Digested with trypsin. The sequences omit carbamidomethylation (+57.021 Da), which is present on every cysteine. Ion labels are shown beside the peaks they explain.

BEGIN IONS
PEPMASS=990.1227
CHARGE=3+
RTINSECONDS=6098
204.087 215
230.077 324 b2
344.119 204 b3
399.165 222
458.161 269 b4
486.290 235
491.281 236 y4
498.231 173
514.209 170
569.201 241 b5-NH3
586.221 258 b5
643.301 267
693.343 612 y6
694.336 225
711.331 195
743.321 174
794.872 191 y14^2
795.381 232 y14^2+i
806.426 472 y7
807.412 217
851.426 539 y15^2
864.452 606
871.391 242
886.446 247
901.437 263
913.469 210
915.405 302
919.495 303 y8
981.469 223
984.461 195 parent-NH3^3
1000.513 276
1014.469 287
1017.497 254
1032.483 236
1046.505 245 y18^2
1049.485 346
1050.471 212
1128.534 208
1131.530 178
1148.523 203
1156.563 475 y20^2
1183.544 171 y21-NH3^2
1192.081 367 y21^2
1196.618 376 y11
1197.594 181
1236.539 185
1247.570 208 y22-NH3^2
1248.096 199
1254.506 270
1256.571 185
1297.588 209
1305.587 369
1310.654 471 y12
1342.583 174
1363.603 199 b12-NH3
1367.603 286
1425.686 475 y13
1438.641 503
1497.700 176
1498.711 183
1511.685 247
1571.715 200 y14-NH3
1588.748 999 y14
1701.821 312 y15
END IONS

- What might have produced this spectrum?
  #1 NDNNQAGYYNLIYDNGGYIISDDKTK (confidence 99%)

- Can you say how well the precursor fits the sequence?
  With a calculated m/z of 990.1247, the error comes to -2.0 ppm.

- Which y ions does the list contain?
  y4, y6, y7, y8, y11, y12, y13, y14, y15, y18, y20 and y21.

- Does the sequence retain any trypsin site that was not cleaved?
  1: after K24.

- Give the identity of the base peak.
  Peak at m/z 1588.748, assigned y14: the last 14 residues (YDNGGYIISDDKTK), charge 1+.